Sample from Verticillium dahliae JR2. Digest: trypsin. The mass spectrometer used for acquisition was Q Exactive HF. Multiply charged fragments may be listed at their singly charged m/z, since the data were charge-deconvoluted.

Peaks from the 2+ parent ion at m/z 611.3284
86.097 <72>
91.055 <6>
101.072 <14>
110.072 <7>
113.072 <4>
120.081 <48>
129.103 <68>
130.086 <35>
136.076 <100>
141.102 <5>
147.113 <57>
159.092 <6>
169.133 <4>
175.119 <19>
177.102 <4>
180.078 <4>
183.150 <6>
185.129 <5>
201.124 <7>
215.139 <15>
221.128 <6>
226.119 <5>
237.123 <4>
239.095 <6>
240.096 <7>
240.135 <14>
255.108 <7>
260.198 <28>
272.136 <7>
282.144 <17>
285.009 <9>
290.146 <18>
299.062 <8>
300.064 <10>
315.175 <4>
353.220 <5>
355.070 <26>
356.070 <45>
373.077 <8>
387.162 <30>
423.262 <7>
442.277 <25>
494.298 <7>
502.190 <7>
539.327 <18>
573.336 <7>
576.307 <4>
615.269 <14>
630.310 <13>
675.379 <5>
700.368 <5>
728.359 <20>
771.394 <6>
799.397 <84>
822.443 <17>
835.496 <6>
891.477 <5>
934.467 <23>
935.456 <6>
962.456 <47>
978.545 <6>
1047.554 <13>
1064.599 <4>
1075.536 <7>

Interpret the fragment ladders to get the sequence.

The 2+ precursor ion, m/z 611.3284, has neutral mass 1220.642 Da.

y ladder (C-terminus first), start = water + proton (19.018):
y1 147.113: +128.095 = K
y2 260.198: +113.085 = L/I
y3 423.262: +163.064 = Y
y4 494.298: +71.036 = A
y 835.496: +341.198 = an open gap
Between the last y ion and the whole peptide (MH+): 386.15 = an open gap

The b series is read from the N-terminus and starts from a proton (1.007):
b2 272.136: +271.129 = a gap, perhaps D + R
b3 387.162: +115.026 = tentatively D
b4 502.190: +115.028 = D
b5 615.269: +113.079 = L/I
b6 728.359: +113.090 = L/I
b7 799.397: +71.038 = A
b8 962.456: +163.059 = Y
b9 1075.536: +113.080 = L/I
Interval from the last b ion to the full peptide (MH+ less H2O): 128.10 = K

What the steps support is (271.129 Da)(115.026 Da)DLLAYLK; they leave the rest open. L stands for leucine or isoleucine, which have the same mass.

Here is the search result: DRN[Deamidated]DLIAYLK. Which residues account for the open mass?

DR accounts for the 271.129 gap (calc. 271.128).
N[Deamidated] accounts for the 115.026 gap (calc. 115.027).
The peptide's calculated mass is 1220.640 Da.

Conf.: near certain, 99%
Explained peaks: 136.076 [Imm-Y]; 799.397 [b7]; 86.097 [Imm-L/I]; 129.103 [y1-H2O]; 147.113 [y1]; 962.456 [b8]; 130.086 [y1-NH3]; 387.162 [b3]; 260.198 [y2]; 934.467 [a8]; 728.359 [b6]; 615.269 [b5]; 1047.554 [a9]; 494.298 [y4]; 423.262 [y3]; 272.136 [b2]; 255.108 [b2-NH3]; 1075.536 [b9]; 502.190 [b4]; 835.496 [y7]; 185.129 [internal-IA]; 700.368 [a6]